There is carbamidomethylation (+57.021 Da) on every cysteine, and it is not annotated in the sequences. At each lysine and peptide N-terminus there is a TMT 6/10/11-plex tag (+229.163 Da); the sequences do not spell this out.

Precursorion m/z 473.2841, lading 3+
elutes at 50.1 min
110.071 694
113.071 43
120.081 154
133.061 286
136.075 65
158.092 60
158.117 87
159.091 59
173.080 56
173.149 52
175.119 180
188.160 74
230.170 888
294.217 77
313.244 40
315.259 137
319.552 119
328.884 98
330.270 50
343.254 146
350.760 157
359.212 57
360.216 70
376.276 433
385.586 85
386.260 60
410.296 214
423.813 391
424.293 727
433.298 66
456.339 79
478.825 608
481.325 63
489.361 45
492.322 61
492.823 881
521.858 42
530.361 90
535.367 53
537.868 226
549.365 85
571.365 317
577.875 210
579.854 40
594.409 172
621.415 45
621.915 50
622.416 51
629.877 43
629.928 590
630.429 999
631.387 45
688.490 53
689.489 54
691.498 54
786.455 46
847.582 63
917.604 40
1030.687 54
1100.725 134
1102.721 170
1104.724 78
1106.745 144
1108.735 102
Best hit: KLFHLGMN (0.99)
Modified residues: only the fixed ones
Elemental formula: C60[13C]8H110N14[15N]2O14S
Calculated monoisotopic mass: 1416.8317 Da
Mass error: -0.9 ppm
Bonds covered: 7 of 7
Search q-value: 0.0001
Organism: Mus musculus
Neutral mass: 1416.830 Da
Stretches of unproven order: none
Assignments: intact tag = 230.170, b4++ = 492.823, b3++ = 424.293, imm(H) = 110.071, y1 = 133.061, b6++ = 577.875, b2++ = 350.760, imm(F) = 120.081, b5++ = 549.365, b1++ = 294.217, b3 = 847.582

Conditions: The sample is from Mus musculus. Recorded for this sample: strain: C57BL/6N; sex: male and female mixed in TMT set. Digestion enzyme: trypsin. Instrument used: Orbitrap Exploris 240. Fragmentation used: HCD.